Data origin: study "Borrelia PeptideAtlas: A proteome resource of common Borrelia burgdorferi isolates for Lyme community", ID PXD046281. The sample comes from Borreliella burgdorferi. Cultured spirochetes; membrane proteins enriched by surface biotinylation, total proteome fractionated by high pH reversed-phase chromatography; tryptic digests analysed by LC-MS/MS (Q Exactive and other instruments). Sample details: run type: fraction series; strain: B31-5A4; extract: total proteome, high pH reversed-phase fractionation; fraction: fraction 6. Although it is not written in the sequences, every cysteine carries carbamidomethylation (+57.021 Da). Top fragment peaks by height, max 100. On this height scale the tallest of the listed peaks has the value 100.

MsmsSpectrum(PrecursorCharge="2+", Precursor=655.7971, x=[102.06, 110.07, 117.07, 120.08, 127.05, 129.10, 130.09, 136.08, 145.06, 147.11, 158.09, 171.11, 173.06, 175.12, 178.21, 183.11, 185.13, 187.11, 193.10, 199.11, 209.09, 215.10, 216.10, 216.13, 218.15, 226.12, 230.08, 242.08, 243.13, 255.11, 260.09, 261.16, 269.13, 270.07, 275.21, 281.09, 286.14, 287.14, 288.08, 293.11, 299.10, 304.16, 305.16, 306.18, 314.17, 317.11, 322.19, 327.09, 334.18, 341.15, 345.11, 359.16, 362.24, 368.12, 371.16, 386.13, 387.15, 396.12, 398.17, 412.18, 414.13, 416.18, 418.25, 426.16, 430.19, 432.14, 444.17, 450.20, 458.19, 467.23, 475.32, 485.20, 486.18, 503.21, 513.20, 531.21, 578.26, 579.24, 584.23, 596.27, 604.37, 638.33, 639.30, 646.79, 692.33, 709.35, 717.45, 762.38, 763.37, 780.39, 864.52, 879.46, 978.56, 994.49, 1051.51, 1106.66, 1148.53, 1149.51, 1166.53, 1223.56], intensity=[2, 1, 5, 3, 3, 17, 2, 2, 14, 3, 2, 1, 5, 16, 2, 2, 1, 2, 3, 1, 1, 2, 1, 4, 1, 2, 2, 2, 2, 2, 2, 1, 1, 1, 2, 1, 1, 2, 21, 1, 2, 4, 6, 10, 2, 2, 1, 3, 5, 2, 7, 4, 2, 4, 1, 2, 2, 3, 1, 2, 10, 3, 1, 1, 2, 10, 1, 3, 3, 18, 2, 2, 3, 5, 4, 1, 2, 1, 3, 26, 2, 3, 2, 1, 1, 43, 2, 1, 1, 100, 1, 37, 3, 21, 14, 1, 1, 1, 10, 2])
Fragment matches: 175.12 y(1) | 304.16 y(2) | 467.23 y(3) | 596.27 y(4) | 709.35 y(5) | 780.39 y(6) | 879.46 y(7) | 994.49 y(8) | 1051.51 y(9) | 1166.53 y(10) | 1223.56 y(11) | 145.06 b(2) | 260.09 b(3) | 317.11 b(4) | 432.14 b(5) | 531.21 b(6) | 158.09 y(1)-NH3 | 287.14 y(2)-NH3 | 450.20 y(3)-NH3 | 578.26 y(4)-H2O | 579.24 y(4)-NH3 | 692.33 y(5)-NH3 | 762.38 y(6)-H2O | 763.37 y(6)-NH3 | 1148.53 y(10)-H2O | 1149.51 y(10)-NH3 | 127.05 b(2)-H2O | 242.08 b(3)-H2O | 299.10 b(4)-H2O | 414.13 b(5)-H2O | 513.20 b(6)-H2O | 584.23 b(7)-H2O | 117.07 a(2) | 503.21 a(6) | 646.79 p-H2O²⁺ | 171.11 int VA | 173.06 int GN[Deamidated] | 185.13 int AL | 187.11 int DV-CO | 215.10 int DV | 230.08 int GN[Deamidated]G | 243.13 int LE | 286.14 int DVA | 288.08 int N[Deamidated]GD | 293.11 int EY | 314.17 int ALE | 345.11 int GN[Deamidated]GD | 387.15 int N[Deamidated]GDV | 102.06 imm(E) | 136.08 imm(Y)
Ranked matches: {"SGN[Deamidated]GDVALEYER": "near certain"}
Mods: deamidation on N3; Chemical formula: C54H83N15O23; Bond coverage: 11 of 11; Order taken from the database: none